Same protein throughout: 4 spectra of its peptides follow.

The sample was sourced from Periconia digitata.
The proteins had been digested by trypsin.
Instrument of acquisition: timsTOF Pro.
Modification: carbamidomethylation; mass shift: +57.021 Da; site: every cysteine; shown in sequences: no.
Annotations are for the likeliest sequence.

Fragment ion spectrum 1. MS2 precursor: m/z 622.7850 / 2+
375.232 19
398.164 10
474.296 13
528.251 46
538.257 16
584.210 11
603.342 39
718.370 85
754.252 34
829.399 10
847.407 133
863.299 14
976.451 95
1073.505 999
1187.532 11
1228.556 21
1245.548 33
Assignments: [(375.23, "y3"), (398.16, "b4"), (474.30, "y4"), (528.25, "y9-H2O^2"), (603.34, "y5"), (718.37, "y6"), (754.25, "b7-NH3"), (829.40, "y7-H2O"), (847.41, "y7"), (976.45, "y8"), (1073.51, "y9"), (1187.53, "y10")]
Hits:
* GNPEEDEVISR - 99%

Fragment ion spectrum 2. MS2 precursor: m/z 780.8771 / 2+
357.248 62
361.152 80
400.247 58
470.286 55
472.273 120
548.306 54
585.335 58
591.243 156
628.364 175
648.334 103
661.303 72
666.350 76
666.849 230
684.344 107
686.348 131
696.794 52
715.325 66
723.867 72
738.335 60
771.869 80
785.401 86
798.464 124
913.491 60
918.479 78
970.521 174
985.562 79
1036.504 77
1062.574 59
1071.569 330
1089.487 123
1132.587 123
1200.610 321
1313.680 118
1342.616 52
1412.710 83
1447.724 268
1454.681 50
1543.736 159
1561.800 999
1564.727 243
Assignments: [(357.25, "y3"), (361.15, "b3"), (472.27, "y4"), (591.24, "b5"), (628.36, "y6"), (648.33, "y13-H2O^2"), (771.87, "parent-H2O^2"), (798.46, "y8"), (913.49, "y9"), (970.52, "y10"), (1071.57, "y11"), (1089.49, "b11"), (1200.61, "y12"), (1313.68, "y13")]
Hits:
* SCIETGDGLGVDPLK - 99%

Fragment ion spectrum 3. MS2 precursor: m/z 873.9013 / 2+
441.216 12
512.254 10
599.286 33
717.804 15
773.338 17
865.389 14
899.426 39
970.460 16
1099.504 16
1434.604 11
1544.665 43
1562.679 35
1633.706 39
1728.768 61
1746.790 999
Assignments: [(441.22, "y3"), (512.25, "y4"), (599.29, "y5"), (717.80, "y13^2"), (865.39, "parent-NH3^2"), (899.43, "y8"), (970.46, "y9"), (1099.50, "y10"), (1434.60, "y13"), (1544.67, "y14-H2O"), (1562.68, "y14"), (1633.71, "y15"), (1746.79, "parent")]
Hits:
* IAQGYDEASNVSAHER - 99%

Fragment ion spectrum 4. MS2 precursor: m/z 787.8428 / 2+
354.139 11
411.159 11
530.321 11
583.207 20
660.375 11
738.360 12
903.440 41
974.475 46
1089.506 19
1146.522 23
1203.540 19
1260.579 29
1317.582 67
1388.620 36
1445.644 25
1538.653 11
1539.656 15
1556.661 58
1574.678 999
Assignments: [(354.14, "b5-H2O"), (411.16, "b6-H2O"), (530.32, "y4"), (583.21, "b8-H2O"), (903.44, "y7"), (974.48, "y8"), (1089.51, "y9"), (1146.52, "y10"), (1203.54, "y11"), (1260.58, "y12"), (1317.58, "y13"), (1388.62, "y14"), (1445.64, "y15"), (1574.68, "parent")]
Hits:
* EGAGGGGDADEEELLR - 99%

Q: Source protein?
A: Glycosyltransferase family 28 N-terminal domain-containing protein (PDIGIT_LOCUS12945, A0A9W4UP68).

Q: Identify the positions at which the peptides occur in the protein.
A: SCIETGDGLGVDPLK (306-320), IAQGYDEASNVSAHER (1027-1042), GNPEEDEVISR (1142-1152), EGAGGGGDADEEELLR (1299-1314).

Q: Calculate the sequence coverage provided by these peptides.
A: They account for 58 of the protein's 1379 residues (4%).